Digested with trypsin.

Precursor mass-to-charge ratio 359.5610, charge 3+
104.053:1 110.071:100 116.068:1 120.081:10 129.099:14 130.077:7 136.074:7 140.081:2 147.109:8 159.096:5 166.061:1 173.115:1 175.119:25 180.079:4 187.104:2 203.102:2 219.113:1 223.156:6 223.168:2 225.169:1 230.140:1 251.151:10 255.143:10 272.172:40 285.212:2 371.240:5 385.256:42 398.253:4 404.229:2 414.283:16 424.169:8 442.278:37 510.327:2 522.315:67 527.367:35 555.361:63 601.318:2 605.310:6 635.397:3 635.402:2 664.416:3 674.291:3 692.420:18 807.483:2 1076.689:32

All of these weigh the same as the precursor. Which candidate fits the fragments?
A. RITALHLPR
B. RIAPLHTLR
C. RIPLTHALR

Choice A (RITALHLPR). Per candidate, the matched b and y ions number 10 for A, 2 for B and 2 for C.

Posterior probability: 0.99
Fragment annotation:
- 110.071: Imm-H
- 175.119: y1+
- 223.156: internal LH-CO
- 251.151: internal LH
- 255.143: y2-NH3+
- 272.172: y2+
- 371.240: b3+
- 385.256: y3+
- 414.283: a4+
- 442.278: b4+
- 522.315: y4+
- 527.367: a5+
- 555.361: b5+
- 635.397: y5+
- 692.420: b6+
- 807.483: y7+